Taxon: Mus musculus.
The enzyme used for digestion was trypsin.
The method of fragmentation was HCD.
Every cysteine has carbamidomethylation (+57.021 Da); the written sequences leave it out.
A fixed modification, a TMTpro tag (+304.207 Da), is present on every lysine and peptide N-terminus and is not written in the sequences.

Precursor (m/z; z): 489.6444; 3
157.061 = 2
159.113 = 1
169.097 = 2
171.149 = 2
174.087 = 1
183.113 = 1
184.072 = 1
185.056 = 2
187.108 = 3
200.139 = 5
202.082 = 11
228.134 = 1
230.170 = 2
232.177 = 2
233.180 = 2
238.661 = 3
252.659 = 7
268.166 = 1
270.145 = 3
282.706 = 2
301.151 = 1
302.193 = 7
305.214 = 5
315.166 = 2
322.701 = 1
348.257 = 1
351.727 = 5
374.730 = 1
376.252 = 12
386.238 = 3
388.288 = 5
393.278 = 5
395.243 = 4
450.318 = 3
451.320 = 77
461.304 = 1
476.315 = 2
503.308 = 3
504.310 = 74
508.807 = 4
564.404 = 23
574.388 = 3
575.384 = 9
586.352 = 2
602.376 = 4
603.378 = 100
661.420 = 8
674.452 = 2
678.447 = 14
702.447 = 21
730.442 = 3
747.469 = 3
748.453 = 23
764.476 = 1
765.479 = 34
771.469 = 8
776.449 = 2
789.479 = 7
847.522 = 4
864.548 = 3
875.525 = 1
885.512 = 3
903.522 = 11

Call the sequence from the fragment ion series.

The precursor's neutral mass is 1465.911 Da, given m/z 489.6444 and charge 3+.

y series | from C-terminus | start H2O + H+ (19.018):
y1 451.320: +432.302 = K(+304.21)
y2 564.404: +113.084 = L/I
y3 678.447: +114.043 = N
y4 765.479: +87.032 = S
y5 864.548: +99.069 = V
From the final y ion to the whole peptide (MH+): 602.37 = an open gap

b series, reading in from the N-terminus, initial value a proton (1.007):
b1 376.252: +375.245 = A with the terminal +304.21
b2 504.310: +128.058 = Q
b3 603.378: +99.068 = V
b4 702.447: +99.069 = V
b5 789.479: +87.032 = S
b6 903.522: +114.043 = N
Whole peptide (MH+, less water) minus the last b ion: 545.39 = a gap, perhaps K(+304.21) + L/I

The peptide assignment is AQVVSNLK, for which the calculated mass is 1465.911 Da. The ladders do not distinguish L from I.

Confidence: 0.99
Fragment matches:
| m/z | ion |
|---|---|
| 159.113 | int VS-CO |
| 169.097 | int VS-H2O |
| 174.087 | int SN-CO |
| 184.072 | int SN-H2O |
| 187.108 | int VS |
| 200.139 | int QV-CO |
| 202.082 | int SN |
| 228.134 | int QV |
| 282.706 | y2 2+ |
| 301.151 | int VSN |
| 305.214 | tag ion |
| 315.166 | int SNL |
| 348.257 | a1 |
| 374.730 | y4-NH3 2+ |
| 376.252 | b1 |
| 451.320 | y1 |
| 476.315 | a2 |
| 504.310 | b2 |
| 564.404 | y2 |
| 575.384 | a3 |
| 586.352 | b3-NH3 |
| 603.378 | b3 |
| 661.420 | y3-NH3 |
| 674.452 | a4 |
| 678.447 | y3 |
| 702.447 | b4 |
| 747.469 | y4-H2O |
| 748.453 | y4-NH3 |
| 765.479 | y4 |
| 771.469 | b5-H2O |
| 789.479 | b5 |
| 847.522 | y5-NH3 |
| 864.548 | y5 |
| 875.525 | a6 |
| 885.512 | b6-H2O |
| 903.522 | b6 |